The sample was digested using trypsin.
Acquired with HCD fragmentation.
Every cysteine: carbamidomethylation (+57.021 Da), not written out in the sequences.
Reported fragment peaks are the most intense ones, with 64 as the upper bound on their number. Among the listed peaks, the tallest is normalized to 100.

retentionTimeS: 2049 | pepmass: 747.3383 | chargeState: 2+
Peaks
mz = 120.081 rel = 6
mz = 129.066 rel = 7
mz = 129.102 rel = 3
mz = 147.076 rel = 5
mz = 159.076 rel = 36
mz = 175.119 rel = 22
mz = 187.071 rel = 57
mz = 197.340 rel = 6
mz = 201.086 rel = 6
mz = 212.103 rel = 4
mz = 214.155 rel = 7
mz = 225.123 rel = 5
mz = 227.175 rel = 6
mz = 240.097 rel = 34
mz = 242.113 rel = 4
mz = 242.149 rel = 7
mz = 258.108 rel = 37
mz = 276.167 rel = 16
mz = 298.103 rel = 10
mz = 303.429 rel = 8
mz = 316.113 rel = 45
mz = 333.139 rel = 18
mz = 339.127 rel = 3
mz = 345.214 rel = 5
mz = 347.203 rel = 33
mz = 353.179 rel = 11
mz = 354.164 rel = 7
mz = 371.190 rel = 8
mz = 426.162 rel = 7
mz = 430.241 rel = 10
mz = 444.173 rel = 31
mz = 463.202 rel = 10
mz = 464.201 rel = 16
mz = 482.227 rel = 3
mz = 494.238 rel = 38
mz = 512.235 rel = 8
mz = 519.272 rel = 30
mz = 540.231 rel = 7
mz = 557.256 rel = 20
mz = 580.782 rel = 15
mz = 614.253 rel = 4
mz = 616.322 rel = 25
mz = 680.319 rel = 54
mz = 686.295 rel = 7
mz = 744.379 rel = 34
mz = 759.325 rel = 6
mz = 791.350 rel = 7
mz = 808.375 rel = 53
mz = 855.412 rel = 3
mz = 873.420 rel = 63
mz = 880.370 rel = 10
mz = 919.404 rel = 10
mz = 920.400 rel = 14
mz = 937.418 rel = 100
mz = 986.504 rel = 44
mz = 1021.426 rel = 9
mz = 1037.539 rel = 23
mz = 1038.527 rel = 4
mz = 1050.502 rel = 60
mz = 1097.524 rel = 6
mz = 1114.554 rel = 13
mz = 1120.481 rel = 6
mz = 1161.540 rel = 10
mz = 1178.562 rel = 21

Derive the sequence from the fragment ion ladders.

Precursor neutral mass is 1492.662 Da (m/z 747.3383, charge state 2+).

y series read C-terminus first; origin at water plus a proton (19.018):
y1 175.119: +156.101 = R
y2 276.167: +101.048 = T
y3 347.203: +71.036 = A
y4 494.238: +147.035 = M(+15.99)
y5 680.319: +186.081 = W
y6 808.375: +128.056 = Q
y7 937.418: +129.043 = E
y8 1050.502: +113.084 = L/I
y9 1178.562: +128.060 = Q
The last y ion falls 315.11 short of MH+, which corresponds to a gap (could be E + W, in either order)

Beginning at a proton (1.007), read the b ions from the N-terminus:
b(n) 187.071: +186.064 = a gap (could be W, or A + D, or E + G, in either order)
b(n) 316.113: +129.042 = E
b(n) 444.173: +128.060 = Q
b(n) 557.256: +113.083 = L/I
b(n) 686.295: +129.039 = E

The steps fix [186.064]EQLEQWM[Oxidation]ATR, where a mass stands for residues that they leave open. Leu and Ile weigh the same, so both are written L.

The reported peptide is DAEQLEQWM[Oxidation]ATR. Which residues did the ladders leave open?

The gap of 186.064 is DA, calculated 186.064.
Total: 1492.662 Da calculated, 1492.662 Da from the precursor.

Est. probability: 99%
Peak labels: 159.076 = a2 | 175.119 = y1 | 187.071 = b2 | 201.086 = internal AE | 214.155 = internal QL-CO | 240.097 = internal EQ-H2O | 242.149 = internal QL | 258.108 = internal EQ | 276.167 = y2 | 298.103 = b3-H2O | 316.113 = b3 | 347.203 = y3 | 353.179 = internal EQL-H2O | 371.190 = internal EQL | 426.162 = b4-H2O | 430.241 = y4-CH4SO | 444.173 = b4 | 494.238 = y4 | 540.231 = b5-NH3 | 557.256 = b5 | 580.782 = y9-H2O^2+ | 616.322 = y5-CH4SO | 680.319 = y5 | 686.295 = b6 | 744.379 = y6-CH4SO | 791.350 = y6-NH3 | 808.375 = y6 | 873.420 = y7-CH4SO | 919.404 = y7-H2O | 920.400 = y7-NH3 | 937.418 = y7 | 986.504 = y8-CH4SO | 1050.502 = y8 | 1161.540 = y9-NH3 | 1178.562 = y9